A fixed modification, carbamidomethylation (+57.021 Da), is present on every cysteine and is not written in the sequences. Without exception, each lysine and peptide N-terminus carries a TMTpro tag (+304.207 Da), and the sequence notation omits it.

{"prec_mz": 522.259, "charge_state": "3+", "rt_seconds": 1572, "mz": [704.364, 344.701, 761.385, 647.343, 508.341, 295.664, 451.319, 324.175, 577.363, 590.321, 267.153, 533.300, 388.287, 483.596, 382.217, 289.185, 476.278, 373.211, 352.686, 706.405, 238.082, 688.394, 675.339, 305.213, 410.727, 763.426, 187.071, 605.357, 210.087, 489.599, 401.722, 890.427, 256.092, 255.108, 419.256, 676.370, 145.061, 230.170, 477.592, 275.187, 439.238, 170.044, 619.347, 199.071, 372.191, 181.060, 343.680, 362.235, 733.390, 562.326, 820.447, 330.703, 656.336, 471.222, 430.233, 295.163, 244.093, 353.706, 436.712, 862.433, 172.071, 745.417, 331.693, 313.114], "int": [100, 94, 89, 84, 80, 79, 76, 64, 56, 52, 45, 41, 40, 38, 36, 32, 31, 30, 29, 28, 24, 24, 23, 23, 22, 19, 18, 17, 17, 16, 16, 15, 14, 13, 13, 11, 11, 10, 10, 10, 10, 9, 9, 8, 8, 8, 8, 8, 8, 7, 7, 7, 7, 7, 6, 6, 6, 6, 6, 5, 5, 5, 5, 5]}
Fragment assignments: [(451.319, "y1"), (508.341, "y2"), (675.339, "y3"), (362.235, "b1"), (419.256, "b2"), (476.278, "b3"), (533.300, "b4"), (590.321, "b5"), (647.343, "b6"), (704.364, "b7"), (761.385, "b8"), (890.427, "b9"), (577.363, "y3-H3PO4"), (289.185, "y3-H3PO4^2"), (706.405, "y4-H3PO4"), (353.706, "y4-H3PO4^2"), (763.426, "y5-H3PO4"), (382.217, "y5-H3PO4^2"), (820.447, "y6-H3PO4"), (410.727, "y6-H3PO4^2"), (439.238, "y7-H3PO4^2"), (562.326, "a5"), (619.347, "a6"), (676.370, "a7"), (733.390, "a8"), (862.433, "a9"), (489.599, "precursor-H3PO4^3"), (172.071, "internal-GGG"), (187.071, "internal-GE"), (244.093, "internal-GGE"), (305.213, "cleaved tag")]
Assignment: GGGGGGGGES(ph)GK - near certain
Molecular formula: C48[13C]14H104N15[15N]4O25P
Monoisotopic mass: 1563.7539 Da
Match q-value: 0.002
From protein: Formin-2 (FMN2, Q9NZ56)
Protein positions: 52-63
Residues whose order the peaks leave open: none

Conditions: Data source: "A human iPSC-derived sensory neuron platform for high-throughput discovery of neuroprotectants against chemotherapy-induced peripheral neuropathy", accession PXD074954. The analysed material came from Homo sapiens. Proteolysis: trypsin. Spectra were acquired by HCD fragmentation; the instrument was Orbitrap Ascend.